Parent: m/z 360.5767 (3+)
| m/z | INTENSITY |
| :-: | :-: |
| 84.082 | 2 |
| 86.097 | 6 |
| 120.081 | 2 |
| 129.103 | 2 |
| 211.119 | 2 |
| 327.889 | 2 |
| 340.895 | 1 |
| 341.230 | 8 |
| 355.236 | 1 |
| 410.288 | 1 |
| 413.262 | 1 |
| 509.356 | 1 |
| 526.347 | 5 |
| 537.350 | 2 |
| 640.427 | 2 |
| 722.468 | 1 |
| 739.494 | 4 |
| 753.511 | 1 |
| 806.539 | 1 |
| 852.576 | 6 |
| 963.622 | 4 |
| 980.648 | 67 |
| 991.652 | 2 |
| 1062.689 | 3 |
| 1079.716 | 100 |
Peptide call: ARIPVIRRV (near certain)
Mods: none | Formula: C48H90N18O10 | Error: -0.4 ppm | Intensity explained: 61% | Source protein: Integrin beta-4 (ITGB4, P16144) | Location: 1008-1016 | Taxon: Homo sapiens | Residues whose order the peaks leave open: A1-R2, P4-V5, I6-R7, R8-V9
Explained peaks: 86.097: L/I immonium, 211.119: b2-NH3+, 341.230: b3+, 413.262: y3-NH3+, 509.356: a5+, 526.347: y4-NH3+, 537.350: b5+, 722.468: y6-NH3+, 739.494: y6+, 806.539: b7+, 852.576: y7+, 991.652: y8-NH3+, 1079.716: p+

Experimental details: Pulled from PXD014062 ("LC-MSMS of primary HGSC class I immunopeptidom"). In terms of species, the sample is from Homo sapiens. Experimental condition: material: ovarian tumor tissue; clinical group: high-grade serous ovarian carcinoma; extract: MHC class I immunoprecipitated peptides (W6/32). The peptides under study were measured in the absence of a protease digestion step. Mass spectrometer used: Q Exactive HF.